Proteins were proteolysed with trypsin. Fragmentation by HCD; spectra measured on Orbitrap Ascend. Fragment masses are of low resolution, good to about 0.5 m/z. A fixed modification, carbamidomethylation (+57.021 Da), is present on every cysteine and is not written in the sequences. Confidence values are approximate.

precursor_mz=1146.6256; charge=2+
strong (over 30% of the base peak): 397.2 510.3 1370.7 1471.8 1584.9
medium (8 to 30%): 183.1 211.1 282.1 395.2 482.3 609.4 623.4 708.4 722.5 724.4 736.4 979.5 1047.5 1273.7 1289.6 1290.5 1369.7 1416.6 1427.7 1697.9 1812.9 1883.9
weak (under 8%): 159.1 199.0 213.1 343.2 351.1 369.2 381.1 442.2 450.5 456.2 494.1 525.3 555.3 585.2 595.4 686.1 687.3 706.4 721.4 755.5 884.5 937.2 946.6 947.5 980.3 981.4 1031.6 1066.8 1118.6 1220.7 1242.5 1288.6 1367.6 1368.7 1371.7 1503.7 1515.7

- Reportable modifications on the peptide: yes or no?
  Yes: a heavy SILAC label on R21.

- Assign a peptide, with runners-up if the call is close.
  1. VVPLADIITPNQFEAELLSGR[Label:13C(6)15N(4)] [0.99]

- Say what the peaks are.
  442.2 = y4+, 555.3 = y5+, 755.5 = y7+, 884.5 = y8+, 1031.6 = y9+, 1273.7 = y11+, 1370.7 = y12+, 686.1 = y12++, 1471.8 = y13+, 736.4 = y13++, 1584.9 = y14+, 1697.9 = y15+, 1812.9 = y16+, 1883.9 = y17+, 1047.5 = y19++, 595.4 = b6+, 708.4 = b7+, 1371.7 = y12+ iso1

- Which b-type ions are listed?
  b6 and b7.

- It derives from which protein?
  Pyridoxal kinase (PDXK, O00764), residues 140 to 160.

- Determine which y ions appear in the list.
  y4, y5, y7, y8, y9, y11, y12, y13, y14, y15, y16, y17 and y19.